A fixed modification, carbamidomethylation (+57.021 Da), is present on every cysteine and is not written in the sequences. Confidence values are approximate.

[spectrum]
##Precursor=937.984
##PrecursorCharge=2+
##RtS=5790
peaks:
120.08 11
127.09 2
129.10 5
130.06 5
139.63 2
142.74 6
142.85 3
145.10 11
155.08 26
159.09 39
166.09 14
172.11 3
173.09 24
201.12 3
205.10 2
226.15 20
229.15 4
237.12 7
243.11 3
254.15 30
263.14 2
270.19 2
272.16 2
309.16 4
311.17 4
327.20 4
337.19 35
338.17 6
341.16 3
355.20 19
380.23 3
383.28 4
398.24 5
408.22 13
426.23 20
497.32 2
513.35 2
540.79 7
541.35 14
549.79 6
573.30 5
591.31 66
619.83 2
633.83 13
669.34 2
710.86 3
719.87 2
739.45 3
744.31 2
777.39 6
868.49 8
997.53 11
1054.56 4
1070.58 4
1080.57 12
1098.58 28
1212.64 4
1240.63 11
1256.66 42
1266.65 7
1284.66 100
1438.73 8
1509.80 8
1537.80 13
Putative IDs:
#1 RLLGTPTEETWPGVTAF | 0.99
PTMs: none
Monoisotopic mass: 1873.9574 Da
Share of listed intensity explained: 79%
Protein's organism: Homo sapiens
Stretches of unproven order: R1-L2, G4-T5, P6-T7, P12-G13
Peak labels: b_11 at 1284.66, y_6 at 591.31, a_11 at 1256.66, immonium W at 159.09, int. PGV at 254.15, b_10 at 1098.58, int. PG at 155.08, int. TA at 173.09, b_8-NH3++ at 426.23, int. PGVT at 355.20, y_1 at 166.09, b_5 at 541.35, b_11-H2O++ at 633.83, b_14 at 1537.80, b_10-H2O at 1080.57, b_9 at 997.53, immonium F at 120.08, int. TA-CO at 145.10, b_13 at 1438.73, a_14 at 1509.80, b_8 at 868.49, y_2 at 237.12, b_10-H2O++ at 540.79, b_11-H2O at 1266.65, y_7 at 777.39, b_10++ at 549.79, y_6-H2O at 573.30, a_10 at 1070.58, b_3 at 383.28, b_7 at 739.45, int. WPG at 341.16, int. VT at 201.12, b_13-H2O++ at 710.86, b_13++ at 719.87, b_2 at 270.19, a_5 at 513.35, int. PG-CO at 127.09, int. LGT at 272.16

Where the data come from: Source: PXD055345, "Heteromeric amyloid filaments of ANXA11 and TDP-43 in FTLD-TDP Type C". Biological source: Homo sapiens. Sample conditions: material: prefrontal cortex, sarkosyl-insoluble filament extract; clinical group: FTLD-TDP type C; extract: sarkosyl-insoluble, chymotrypsin digest; fraction: 1. Proteolysis was carried out with chymotrypsin. Run on Q Exactive Plus, fragmented with HCD.